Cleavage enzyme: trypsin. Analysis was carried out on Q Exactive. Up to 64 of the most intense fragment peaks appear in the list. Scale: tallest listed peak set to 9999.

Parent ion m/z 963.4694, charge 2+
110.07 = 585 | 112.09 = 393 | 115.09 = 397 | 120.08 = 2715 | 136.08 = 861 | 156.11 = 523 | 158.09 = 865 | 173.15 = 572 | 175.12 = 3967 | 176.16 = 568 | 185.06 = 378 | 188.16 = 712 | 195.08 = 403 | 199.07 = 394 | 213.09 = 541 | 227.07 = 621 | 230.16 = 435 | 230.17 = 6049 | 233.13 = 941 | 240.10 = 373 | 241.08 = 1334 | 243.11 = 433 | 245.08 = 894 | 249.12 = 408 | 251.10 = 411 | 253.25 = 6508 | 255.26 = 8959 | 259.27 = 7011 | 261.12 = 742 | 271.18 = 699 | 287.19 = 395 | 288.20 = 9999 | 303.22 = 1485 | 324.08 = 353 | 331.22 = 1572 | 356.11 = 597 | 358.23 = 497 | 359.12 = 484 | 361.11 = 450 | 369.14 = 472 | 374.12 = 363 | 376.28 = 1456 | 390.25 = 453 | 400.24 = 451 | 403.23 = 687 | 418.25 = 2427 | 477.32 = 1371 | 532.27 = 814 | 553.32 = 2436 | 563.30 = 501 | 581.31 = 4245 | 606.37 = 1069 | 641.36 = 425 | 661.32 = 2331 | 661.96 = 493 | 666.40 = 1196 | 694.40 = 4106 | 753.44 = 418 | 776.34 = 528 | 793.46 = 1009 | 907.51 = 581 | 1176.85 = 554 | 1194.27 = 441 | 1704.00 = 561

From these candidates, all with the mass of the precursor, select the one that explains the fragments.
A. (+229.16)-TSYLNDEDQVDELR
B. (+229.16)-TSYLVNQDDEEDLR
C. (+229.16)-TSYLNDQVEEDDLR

The answer is (+229.16)-TSYLVNQDDEEDLR, option B. Matched b and y ions by option: 7 for A, 12 for B and 8 for C.

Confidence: 0.99
Marked peaks: 112.09 immonium R-NH3, 136.08 immonium Y, 158.09 y1-NH3, 175.12 y1, 227.07 DE-H2O internal, 230.17 intact tag, 243.11 NQ internal, 245.08 DE internal, 251.10 SY internal, 271.18 y2-NH3, 288.20 y2, 303.22 a1, 331.22 b1, 356.11 DEE-H2O internal, 359.12 QDD internal, 374.12 DEE internal, 390.25 a2, 400.24 b2-H2O, 403.23 y3, 418.25 b2, 532.27 y4, 553.32 a3, 563.30 b3-H2O, 581.31 b3, 661.32 y5, 666.40 a4, 694.40 b4, 776.34 y6, 793.46 b5, 907.51 b6